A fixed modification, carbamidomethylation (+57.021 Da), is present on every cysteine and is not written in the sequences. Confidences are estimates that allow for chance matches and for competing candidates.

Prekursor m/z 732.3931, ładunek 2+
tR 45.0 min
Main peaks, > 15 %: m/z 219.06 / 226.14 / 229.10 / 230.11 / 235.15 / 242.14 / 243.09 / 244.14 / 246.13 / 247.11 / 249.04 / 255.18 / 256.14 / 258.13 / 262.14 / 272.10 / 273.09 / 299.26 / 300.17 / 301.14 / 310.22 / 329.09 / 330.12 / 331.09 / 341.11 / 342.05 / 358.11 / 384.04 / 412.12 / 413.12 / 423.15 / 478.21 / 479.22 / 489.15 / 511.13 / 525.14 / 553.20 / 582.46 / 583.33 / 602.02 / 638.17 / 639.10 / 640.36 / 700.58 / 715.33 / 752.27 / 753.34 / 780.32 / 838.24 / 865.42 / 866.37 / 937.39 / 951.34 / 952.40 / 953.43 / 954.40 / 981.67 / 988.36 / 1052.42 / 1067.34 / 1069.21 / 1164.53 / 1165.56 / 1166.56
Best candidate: AVQNDAILSELYK
Est. probability: 99%
PTMs: none; Formula: C65H106N16O22; Theoretical neutral mass: 1462.7668 Da; Precursor mass error: +3.3 ppm; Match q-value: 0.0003; Source protein: Protein DltD (dltD, P39578); Residues: 176-188; Organism: Bacillus subtilis; Precursor neutral mass: 1462.772 Da; Order taken from the database: A1-Q3, N4-A6, S9-E10, Y12-K13
Fragment matches: 639.10 [y5] | 1165.56 [y10] | 1166.56 [y10 iso1] | 583.33 [y10²⁺] | 752.27 [y6] | 310.22 [y2] | 299.26 [b3] | 865.42 [y7] | 423.15 [y3] | 511.13 [b5-NH3]

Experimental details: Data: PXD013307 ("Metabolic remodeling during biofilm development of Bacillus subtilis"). The sample was sourced from Bacillus subtilis subsp. subtilis NCIB 3610 = ATCC 6051 = DSM 10. Conditions of this sample: strain: NCIB 3610; material: pellicle biofilm cells; time: 28 h. The protease here was trypsin. The experiment used HCD for fragmentation. Fragment masses are of low resolution, good to about 0.5 m/z.